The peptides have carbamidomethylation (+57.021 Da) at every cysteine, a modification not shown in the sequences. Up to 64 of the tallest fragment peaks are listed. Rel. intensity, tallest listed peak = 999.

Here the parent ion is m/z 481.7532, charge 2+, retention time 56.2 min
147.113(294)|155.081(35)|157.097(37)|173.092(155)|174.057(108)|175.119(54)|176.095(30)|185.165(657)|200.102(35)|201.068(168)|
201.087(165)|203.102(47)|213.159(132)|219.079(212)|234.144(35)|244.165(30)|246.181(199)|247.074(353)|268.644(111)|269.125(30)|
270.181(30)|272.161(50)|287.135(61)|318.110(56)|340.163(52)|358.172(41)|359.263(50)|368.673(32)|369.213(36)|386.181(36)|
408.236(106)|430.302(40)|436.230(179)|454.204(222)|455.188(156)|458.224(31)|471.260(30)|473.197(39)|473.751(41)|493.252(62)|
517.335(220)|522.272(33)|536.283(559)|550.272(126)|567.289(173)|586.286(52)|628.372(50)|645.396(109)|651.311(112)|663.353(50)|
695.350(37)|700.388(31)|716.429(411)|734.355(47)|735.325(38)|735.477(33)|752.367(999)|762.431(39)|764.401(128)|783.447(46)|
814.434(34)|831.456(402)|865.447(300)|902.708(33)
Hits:
* MDAQSAIVK (near certain, 99%)
Modified residues: none; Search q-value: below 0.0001; Source protein: Nucleotide-gated potassium channel protein (B9G79_05725, A0A1Z3N6I6); Protein positions: 1-9; Organism: Bdellovibrio bacteriovorus; Precursor neutral mass: 961.492 Da
Annotated peaks:
* 147.113 = y1
* 219.079 = a2
* 246.181 = y2
* 247.074 = b2
* 269.125 = internal-AQS-18
* 272.161 = internal-SAI
* 287.135 = internal-AQS
* 318.110 = b3
* 358.172 = internal-AQSA
* 359.263 = y3
* 430.302 = y4
* 517.335 = y5
* 645.396 = y6
* 716.429 = y7
* 814.434 = y8-17
* 831.456 = y8

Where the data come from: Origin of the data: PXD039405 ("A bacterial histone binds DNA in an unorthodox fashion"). Experimental condition: organism: Bdellovibrio bacteriovorus; material: cells; extract: whole cell extract; method: Q Exactive, HCD, 120 min gradient. Peptides were produced with trypsin as the protease. Acquired with HCD fragmentation.